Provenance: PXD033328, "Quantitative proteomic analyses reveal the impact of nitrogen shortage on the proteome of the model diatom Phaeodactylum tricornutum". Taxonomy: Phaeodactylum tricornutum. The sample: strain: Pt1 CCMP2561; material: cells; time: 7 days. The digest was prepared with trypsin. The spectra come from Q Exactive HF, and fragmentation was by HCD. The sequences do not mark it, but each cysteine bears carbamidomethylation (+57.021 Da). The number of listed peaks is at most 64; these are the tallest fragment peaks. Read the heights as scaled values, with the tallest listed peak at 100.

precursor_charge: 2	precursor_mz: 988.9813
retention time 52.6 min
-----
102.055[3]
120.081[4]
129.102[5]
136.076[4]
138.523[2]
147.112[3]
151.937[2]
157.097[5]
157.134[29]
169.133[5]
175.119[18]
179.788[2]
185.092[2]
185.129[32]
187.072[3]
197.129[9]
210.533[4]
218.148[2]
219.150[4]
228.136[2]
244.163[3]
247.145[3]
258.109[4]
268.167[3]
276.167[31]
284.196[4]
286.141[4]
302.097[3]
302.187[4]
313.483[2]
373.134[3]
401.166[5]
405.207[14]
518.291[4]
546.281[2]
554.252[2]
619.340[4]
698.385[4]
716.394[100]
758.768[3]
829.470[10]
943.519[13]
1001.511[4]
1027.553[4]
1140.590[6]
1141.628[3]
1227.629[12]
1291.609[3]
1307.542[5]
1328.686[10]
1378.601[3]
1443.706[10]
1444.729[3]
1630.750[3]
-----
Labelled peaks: 102.055 immonium E; 129.102 internal VG-CO; 157.097 internal VG; 157.134 a2; 175.119 y1; 185.129 b2; 187.072 internal GE; 276.167 y2; 284.196 b3; 286.141 internal VGE; 302.097 internal GED; 401.166 internal VGED; 405.207 y3; 518.291 y4; 619.340 y5; 698.385 y6-H2O; 716.394 y6; 829.470 y7; 943.519 y8; 1227.629 y11-CH4SO; 1291.609 y11; 1328.686 y12-CH4SO; 1443.706 y13-CH4SO
Proposed peptides:
1. AIVGEDTSNM[+15.9949]NLPTLETR, 0.99
Modified residues: oxidation on M10 | Molecular formula: C81H137N23O32S | Calculated monoisotopic mass: 1975.9521 Da | Precursor error: -2.0 ppm | Matched intensity: 76% | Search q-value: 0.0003 | Protein: Carbamoyl phosphate synthase arginine-specific large chain (PHATRDRAFT_24195, B7GEG8) | Neutral mass: 1975.948 Da | Order not fixed by the main ion series: A1-I2, G4-T7, S8-M10